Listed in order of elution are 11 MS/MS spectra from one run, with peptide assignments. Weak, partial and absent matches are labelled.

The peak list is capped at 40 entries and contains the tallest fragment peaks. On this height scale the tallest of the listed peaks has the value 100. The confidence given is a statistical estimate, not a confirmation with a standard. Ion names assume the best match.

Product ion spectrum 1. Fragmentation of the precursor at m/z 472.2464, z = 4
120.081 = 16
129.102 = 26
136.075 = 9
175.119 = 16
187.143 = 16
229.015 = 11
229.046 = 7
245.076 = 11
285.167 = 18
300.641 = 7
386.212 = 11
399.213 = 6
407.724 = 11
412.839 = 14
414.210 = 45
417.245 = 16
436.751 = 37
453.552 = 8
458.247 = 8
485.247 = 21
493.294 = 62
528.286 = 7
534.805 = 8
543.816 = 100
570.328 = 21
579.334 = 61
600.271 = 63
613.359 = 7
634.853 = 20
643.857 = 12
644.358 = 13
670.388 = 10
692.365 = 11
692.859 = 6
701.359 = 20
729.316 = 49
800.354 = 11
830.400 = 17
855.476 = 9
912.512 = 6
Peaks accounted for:
y1 +R: 175.119
y3 +LE: 417.245
y7(2+): 436.751
y8(2+) +L: 493.294
y9(2+) +T: 543.816
y10(2+) +A: 579.334
y11(2+) +E: 643.857
b2 +RQ: 285.167
b3 +E: 414.210
b4 +A: 485.247
b5 +D: 600.271
b5(2+): 300.641
b6 +E: 729.316
b7 +A: 800.354
y7-NH3: 855.476
y10-H2O(2+): 570.328
y11-H2O(2+): 634.853
y12-H2O(2+): 692.365
y12-NH3(2+): 692.859
a3: 386.212
int DE: 245.076
y11(2+) M+1: 644.358
Ranked matches:
- RQEADEATLARLDLER	99%
Formula: C77H132N26O29
Matched intensity: 75%
Backbone bonds with an ion: 10 of 15
Source protein: Glial fibrillary acidic protein (GFAP, P14136)
Observed mass: 1884.956 Da

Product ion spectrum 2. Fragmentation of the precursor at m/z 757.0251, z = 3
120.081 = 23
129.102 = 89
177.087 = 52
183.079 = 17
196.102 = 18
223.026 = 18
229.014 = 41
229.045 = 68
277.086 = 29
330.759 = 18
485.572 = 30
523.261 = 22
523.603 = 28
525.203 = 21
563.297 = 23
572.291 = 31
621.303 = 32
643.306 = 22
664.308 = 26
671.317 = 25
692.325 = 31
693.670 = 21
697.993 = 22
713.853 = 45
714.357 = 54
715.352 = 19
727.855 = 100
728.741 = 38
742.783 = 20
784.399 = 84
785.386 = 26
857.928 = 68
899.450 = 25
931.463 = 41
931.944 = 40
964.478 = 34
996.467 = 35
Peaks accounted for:
y2 +SA: 177.087
b12(2+): 671.317
b13(2+) +L: 727.855
b14(2+) +I: 784.399
b15(2+) +F: 857.928
b16(2+) +M(ox): 931.463
int FM(ox)ET: 525.203
imm(F): 120.081
Ranked matches:
- KEEGEAFAREHGLIFM(ox)ETSA selected as M+1	90%
Formula: C98H150N26O34S
Matched intensity: 31%
Backbone bonds with an ion: 6 of 19
Source protein: Ras-related protein Rab-2A (RAB2A, P61019)
Observed mass: 2268.053 Da (M+1 peak)

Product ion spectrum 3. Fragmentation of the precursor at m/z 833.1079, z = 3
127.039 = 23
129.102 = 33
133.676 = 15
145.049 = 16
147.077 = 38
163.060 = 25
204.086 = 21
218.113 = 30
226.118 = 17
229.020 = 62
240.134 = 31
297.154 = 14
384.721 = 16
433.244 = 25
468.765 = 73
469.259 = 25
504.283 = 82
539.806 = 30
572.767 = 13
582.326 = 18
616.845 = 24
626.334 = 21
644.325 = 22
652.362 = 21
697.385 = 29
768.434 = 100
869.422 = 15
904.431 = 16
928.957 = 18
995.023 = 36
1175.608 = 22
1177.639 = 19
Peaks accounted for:
y1 +Q: 147.077
y2 +A: 218.113
b10: 768.434
b10(2+): 384.721
b11(2+) +P: 433.244
b12(2+) +A: 468.765
b13(2+) +A: 504.283
b14(2+) +A: 539.806
b16-H2O(2+): 616.845
b17-H2O(2+): 652.362
int AAP: 240.134
Ranked matches:
- KAAAAAAAAAPAAAATAPTTAATTAATAAQ selected as M+1	90%
Formula: C105H178N32O38
Matched intensity: 49%
Backbone bonds with an ion: 7 of 29
Source protein: Signal recognition particle 14 kDa protein (SRP14, P37108)
Observed mass: 2496.302 Da (M+1 peak)

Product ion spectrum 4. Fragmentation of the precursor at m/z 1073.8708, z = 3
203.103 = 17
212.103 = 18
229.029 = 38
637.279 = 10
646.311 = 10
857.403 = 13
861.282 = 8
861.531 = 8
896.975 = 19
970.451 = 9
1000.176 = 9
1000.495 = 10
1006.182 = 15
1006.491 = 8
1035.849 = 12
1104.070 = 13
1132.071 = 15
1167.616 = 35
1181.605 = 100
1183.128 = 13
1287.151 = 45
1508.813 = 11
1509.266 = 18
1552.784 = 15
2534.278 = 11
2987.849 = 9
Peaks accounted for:
y2 +SP: 203.103
y7: 646.311
y9 +PN: 857.403
b21(2+): 1132.071
b22(2+) +V: 1181.605
b24(2+) +PN: 1287.151
int PN: 212.103
Ranked matches:
- KELEDLVRREHASIDAQSGAGVPNPSTSASP selected as M+1	60%
Observed mass: 3218.591 Da (M+1 peak)

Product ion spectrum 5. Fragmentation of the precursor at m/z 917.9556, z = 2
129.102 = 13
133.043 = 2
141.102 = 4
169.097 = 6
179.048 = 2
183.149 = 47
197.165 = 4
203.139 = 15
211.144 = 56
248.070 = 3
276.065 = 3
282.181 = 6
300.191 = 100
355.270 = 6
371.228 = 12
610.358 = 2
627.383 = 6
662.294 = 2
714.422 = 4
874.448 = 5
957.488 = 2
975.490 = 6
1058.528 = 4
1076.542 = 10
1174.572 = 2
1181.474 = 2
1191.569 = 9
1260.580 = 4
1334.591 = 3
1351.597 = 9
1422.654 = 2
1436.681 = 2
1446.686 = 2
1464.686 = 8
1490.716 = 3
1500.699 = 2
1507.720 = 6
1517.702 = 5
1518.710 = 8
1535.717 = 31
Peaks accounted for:
y2 +LA: 203.139
y3 +P: 300.191
y4 +A: 371.228
b3 +KII: 355.270
b6 +SNA: 627.383
b7 +S: 714.422
b8 +C(cam): 874.448
b9 +T: 975.490
b10 +T: 1076.542
b11 +N(deam): 1191.569
b12 +C(cam): 1351.597
b13 +L: 1464.686
b14 +A: 1535.717
y3-H2O: 282.181
b6-NH3: 610.358
b9-H2O: 957.488
b10-H2O: 1058.528
b13-H2O: 1446.686
b14-H2O: 1517.702
a13: 1436.681
a14: 1507.720
int AP-CO: 141.102
int AP: 169.097
int PL-CO: 183.149
int PL: 211.144
int SC(cam): 248.070
int N(deam)C(cam): 276.065
imm(C(cam)): 133.043
b14-H2O M+1: 1518.710
Ranked matches:
- KIISNASC(cam)TTN(deam)C(cam)LAPLA	99%
Formula: C76H131N21O27S2
Matched intensity: 91%
Backbone bonds with an ion: 11 of 16
Source protein: Glyceraldehyde-3-phosphate dehydrogenase (GAPDH, P04406)
Observed mass: 1833.897 Da

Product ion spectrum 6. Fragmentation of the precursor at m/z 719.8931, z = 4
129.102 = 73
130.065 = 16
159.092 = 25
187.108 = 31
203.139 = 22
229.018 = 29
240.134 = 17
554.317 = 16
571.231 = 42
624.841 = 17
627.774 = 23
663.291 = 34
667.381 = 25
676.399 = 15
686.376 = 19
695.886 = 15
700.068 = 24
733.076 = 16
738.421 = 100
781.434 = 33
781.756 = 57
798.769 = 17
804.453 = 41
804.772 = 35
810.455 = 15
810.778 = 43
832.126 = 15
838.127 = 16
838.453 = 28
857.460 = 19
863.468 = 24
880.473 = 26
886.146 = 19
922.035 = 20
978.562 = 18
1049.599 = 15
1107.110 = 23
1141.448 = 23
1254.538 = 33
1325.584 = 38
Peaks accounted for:
y2 +IA: 203.139
y18(2+): 857.460
b6: 686.376
b12(2+): 667.381
b17(2+): 922.035
b18(2+) +L: 978.562
b19(3+) +A: 676.399
b20(2+) +A: 1049.599
b20(3+): 700.068
b21(2+) +D: 1107.110
b21(3+): 738.421
b22(3+) +E: 781.434
b23(3+) +S: 810.455
b2-H2O: 240.134
Ranked matches:
- KELSDIAHRIVAPGK(cam)GILAADESTGSIA	20%
- KELSDIAH(cam)RIVAPGKGILAADESTGSIA	15%
Observed mass: 2875.543 Da

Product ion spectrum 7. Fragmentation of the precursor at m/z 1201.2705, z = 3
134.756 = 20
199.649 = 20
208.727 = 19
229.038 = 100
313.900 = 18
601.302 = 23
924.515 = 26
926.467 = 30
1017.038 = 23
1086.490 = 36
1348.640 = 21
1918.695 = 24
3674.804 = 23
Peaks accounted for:
y5: 601.302
y8 +PVE: 926.467
y9 +C(cam): 1086.490
y11 +YV: 1348.640
Ranked matches:
- KLSSIKSQTIYEIIDNSQGFYVC(cam)PVEPQNRS selected as M+1	55%
Observed mass: 3600.790 Da (M+1 peak)

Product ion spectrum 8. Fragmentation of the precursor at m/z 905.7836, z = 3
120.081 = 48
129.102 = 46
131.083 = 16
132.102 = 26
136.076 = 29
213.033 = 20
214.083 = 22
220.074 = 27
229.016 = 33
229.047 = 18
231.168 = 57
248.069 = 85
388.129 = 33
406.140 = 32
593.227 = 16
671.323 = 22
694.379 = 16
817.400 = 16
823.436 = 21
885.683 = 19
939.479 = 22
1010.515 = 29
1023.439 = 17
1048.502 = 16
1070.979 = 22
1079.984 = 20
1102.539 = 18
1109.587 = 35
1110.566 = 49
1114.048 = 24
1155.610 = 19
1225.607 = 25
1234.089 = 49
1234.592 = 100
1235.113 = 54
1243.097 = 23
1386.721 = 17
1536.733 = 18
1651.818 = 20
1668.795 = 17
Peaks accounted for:
y1 +L: 132.102
y2 +V: 231.168
y22(2+): 1155.610
y24(3+) +GT: 823.436
b2 +SC(cam): 248.069
b4 +GT: 406.140
b9: 939.479
b10 +A: 1010.515
b11 +V: 1109.587
b15: 1536.733
b16 +D: 1651.818
b24(2+): 1243.097
b4-H2O: 388.129
b7-H2O: 671.323
b16-H2O(2+): 817.400
b24-H2O(2+): 1234.089
b24-NH3(2+): 1234.592
a2: 220.074
imm(F): 120.081
Ranked matches:
- SC(cam)GTIGLIHAVANNQDKLGFEDGSVL	90%
Formula: C116H187N33O40S
Matched intensity: 57%
Backbone bonds with an ion: 9 of 25
Source protein: Ubiquitin carboxyl-terminal hydrolase isozyme L1 (UCHL1, P09936)
Observed mass: 2714.329 Da

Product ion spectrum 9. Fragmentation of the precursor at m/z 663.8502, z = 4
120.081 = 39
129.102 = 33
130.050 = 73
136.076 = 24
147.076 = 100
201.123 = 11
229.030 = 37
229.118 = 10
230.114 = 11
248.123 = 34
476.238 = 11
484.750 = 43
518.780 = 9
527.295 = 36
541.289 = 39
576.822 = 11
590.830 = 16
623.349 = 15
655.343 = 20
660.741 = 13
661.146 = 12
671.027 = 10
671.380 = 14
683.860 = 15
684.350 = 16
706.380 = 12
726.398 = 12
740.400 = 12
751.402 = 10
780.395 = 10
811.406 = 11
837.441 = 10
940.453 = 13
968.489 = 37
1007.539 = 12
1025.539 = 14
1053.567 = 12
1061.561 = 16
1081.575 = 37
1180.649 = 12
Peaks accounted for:
y1 +Q: 147.076
y2 +T: 248.123
b8: 968.489
b8(2+): 484.750
b9 +I: 1081.575
b9(2+): 541.289
b10 +V: 1180.649
b10(2+): 590.830
b11(2+) +E: 655.343
b12(2+) +G: 683.860
b13(2+) +L: 740.400
y1-NH3: 130.050
y2-H2O: 230.114
y10-NH3: 1025.539
b8-NH3(2+): 476.238
int TV: 201.123
int VE: 229.118
imm(F): 120.081
Ranked matches:
- KVIH(cam)DNFGIVEGLMTTVHAITATQ	20%
- (cam)-KVIHDNFGIVEGLMTTVHAITATQ	10%
- KVIHD(cam)NFGIVEGLMTTVHAITATQ	10%
Observed mass: 2651.372 Da

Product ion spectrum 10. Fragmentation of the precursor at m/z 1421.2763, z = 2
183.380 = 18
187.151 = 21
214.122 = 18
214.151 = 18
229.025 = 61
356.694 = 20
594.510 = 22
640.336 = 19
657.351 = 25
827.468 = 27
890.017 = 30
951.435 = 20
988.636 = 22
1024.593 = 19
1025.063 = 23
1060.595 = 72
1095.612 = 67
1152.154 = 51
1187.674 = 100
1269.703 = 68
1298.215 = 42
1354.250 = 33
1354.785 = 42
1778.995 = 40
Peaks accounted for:
b7: 657.351
b9 +GL: 827.468
b17: 1778.995
b17(2+): 890.017
b20(2+) +PTA: 1024.593
b22(2+) +AA: 1095.612
b23(2+) +I: 1152.154
b24(2+) +A: 1187.674
b27(2+) +YGL: 1354.250
b7-NH3: 640.336
Ranked matches:
- KDAGTIAGLNVLRIINEPTAAAIAYGLD selected as M+1	90%
Formula: C126H210N34O40
Matched intensity: 47%
Backbone bonds with an ion: 8 of 27
Source protein: Heat shock cognate 71 kDa protein (HSPA8, P11142)
Observed mass: 2840.538 Da (M+1 peak)

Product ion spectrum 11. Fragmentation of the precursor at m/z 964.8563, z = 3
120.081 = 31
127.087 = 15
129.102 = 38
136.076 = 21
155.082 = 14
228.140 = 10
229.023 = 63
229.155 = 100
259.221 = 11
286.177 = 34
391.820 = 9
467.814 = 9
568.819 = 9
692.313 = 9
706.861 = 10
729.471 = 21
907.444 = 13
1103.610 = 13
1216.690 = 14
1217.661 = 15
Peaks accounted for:
y2 +PL: 229.155
y3 +G: 286.177
b7: 729.471
b10 +PNY: 1103.610
b11 +L: 1216.690
int GP-CO: 127.087
int GP: 155.082
imm(F): 120.081
imm(Y): 136.076
Ranked matches:
- KLFIGGLPNYLNDDQVKELLTSFGPL selected as M+1	60%
Observed mass: 2891.547 Da (M+1 peak)

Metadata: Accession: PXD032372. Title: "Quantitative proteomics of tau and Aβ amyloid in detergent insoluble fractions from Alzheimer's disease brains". Derived from Homo sapiens. Digest: Lys-N. Fragmentation: HCD; instrument: Orbitrap Eclipse.